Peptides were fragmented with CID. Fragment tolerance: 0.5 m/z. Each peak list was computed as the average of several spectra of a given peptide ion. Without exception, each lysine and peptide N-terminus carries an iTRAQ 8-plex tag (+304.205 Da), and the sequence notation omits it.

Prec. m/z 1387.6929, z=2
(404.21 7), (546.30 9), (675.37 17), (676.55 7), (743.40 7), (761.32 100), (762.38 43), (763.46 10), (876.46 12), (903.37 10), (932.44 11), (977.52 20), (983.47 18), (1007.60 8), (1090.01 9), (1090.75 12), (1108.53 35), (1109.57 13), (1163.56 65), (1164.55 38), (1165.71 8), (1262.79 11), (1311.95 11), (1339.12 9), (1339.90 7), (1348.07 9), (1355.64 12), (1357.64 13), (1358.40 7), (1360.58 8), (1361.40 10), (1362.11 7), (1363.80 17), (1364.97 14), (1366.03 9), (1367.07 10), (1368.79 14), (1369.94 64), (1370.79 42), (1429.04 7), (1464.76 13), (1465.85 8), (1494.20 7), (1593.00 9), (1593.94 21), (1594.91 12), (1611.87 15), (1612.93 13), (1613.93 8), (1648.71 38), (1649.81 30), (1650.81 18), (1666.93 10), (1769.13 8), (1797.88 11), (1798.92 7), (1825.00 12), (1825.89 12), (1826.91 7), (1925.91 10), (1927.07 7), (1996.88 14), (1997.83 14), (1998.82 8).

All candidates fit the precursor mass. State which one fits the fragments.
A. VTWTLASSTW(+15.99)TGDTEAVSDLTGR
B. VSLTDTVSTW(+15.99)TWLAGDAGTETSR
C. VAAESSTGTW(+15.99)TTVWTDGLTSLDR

VAAESSTGTW(+15.99)TTVWTDGLTSLDR, choice C. Ion matches (b and y): 5 for A, 3 for B and 17 for C.

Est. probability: 0.99
Labelled peaks:
m/z 404.21: b1
m/z 546.30: b3
m/z 675.37: b4
m/z 676.55: b4 13C
m/z 743.40: y7-H2O
m/z 761.32: y7
m/z 876.46: y8
m/z 932.44: b7-H2O
m/z 977.52: y9
m/z 1007.60: b8
m/z 1108.53: b9
m/z 1109.57: b9 13C
m/z 1163.56: y10
m/z 1164.55: y10 13C
m/z 1262.79: y11
m/z 1363.80: y12
m/z 1364.97: y12 13C
m/z 1464.76: y13
m/z 1465.85: y13 13C
m/z 1611.87: b13
m/z 1612.93: b13 13C
m/z 1666.93: y14
m/z 1797.88: b14
m/z 1798.92: b14 13C
m/z 1825.00: y16
m/z 1825.89: y16 13C
m/z 1925.91: y17
m/z 1927.07: y17 13C